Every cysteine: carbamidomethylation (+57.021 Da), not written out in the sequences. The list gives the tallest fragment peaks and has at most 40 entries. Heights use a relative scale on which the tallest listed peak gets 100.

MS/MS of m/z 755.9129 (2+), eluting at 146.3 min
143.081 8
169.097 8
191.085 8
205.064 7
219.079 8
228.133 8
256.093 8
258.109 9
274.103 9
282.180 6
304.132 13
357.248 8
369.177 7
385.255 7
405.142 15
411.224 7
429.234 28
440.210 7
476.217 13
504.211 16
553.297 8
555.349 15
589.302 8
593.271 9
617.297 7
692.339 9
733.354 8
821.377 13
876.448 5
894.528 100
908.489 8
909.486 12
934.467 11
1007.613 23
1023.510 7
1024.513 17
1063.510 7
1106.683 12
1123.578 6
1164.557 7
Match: AEGM(ox)VIPIEPTPLK (very likely)
Elemental formula: C68H115N15O21S
Error: -0.0 ppm
Backbone bonds with an ion: 6 of 13
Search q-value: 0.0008
Neutral mass: 1509.811 Da
Matched peaks:
- 894.528: y_8
- 1007.613: y_9
- 504.211: b_5
- 555.349: y_5
- 405.142: b_4
- 476.217: a_5
- 304.132: int(GM(ox)V)
- 1106.683: y_10
- 258.109: b_3
- 553.297: b_6-CH4SO
- 357.248: y_3
- 589.302: a_6
- 205.064: int(GM(ox))
- 440.210: b_5-CH4SO
- 617.297: b_6

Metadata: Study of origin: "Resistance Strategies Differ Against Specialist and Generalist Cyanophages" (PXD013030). Sample conditions: organism: Synechococcus; treatment: cyanophage infection. The protease used was trypsin. How were the spectra acquired? On Q Exactive, using HCD.